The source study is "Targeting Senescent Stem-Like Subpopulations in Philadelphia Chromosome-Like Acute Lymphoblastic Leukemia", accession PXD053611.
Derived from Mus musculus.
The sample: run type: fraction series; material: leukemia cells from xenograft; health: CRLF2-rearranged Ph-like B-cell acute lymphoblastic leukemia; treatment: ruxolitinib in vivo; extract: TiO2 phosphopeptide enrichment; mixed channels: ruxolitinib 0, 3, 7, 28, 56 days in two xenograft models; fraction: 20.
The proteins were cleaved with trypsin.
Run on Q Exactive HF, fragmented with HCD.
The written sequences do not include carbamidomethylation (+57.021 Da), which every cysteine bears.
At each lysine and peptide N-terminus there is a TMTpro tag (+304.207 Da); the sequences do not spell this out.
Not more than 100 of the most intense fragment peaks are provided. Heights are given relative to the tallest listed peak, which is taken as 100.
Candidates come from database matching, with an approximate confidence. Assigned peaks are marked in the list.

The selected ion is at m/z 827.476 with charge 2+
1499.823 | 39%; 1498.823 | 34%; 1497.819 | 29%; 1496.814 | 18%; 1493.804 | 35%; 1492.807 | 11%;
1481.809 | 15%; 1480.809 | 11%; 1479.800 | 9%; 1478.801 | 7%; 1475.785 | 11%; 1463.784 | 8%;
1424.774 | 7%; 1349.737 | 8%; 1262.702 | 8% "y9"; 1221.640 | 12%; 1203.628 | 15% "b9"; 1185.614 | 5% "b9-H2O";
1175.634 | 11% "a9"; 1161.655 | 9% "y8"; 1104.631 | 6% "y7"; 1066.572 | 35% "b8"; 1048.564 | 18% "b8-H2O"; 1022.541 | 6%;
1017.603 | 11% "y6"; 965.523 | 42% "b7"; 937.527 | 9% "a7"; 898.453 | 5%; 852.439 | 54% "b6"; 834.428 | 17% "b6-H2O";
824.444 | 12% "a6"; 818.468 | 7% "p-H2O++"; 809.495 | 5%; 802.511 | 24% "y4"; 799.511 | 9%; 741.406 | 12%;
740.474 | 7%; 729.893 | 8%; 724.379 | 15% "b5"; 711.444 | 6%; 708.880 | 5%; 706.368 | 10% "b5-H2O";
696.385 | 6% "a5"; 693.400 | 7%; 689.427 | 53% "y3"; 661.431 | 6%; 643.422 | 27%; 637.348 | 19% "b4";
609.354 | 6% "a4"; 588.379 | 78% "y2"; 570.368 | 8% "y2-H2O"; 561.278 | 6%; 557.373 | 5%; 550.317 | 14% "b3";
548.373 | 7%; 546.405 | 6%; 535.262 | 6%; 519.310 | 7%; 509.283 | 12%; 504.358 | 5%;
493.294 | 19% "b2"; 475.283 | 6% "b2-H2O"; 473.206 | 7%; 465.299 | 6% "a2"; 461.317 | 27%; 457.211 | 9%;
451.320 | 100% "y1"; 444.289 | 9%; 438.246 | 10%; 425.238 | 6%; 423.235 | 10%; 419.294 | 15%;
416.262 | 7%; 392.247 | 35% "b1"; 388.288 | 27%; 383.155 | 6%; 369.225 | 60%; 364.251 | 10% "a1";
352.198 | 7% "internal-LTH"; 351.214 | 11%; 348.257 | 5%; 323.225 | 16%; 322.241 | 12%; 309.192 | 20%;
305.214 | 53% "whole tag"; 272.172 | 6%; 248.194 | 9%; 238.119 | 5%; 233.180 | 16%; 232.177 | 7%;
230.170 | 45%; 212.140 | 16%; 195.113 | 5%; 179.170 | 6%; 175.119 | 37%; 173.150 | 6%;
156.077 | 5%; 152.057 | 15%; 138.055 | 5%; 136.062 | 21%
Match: STGSSQLTHK
Certainty: 99%
Close rivals: none found
PTMs: only the fixed ones; Elemental formula: C58[13C]14H122N16[15N]4O23; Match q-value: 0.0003; Protein: Tyrosine-protein kinase BAZ1B (Baz1b, Q9Z277); Species: Mus musculus; Neutral mass: 1652.937 Da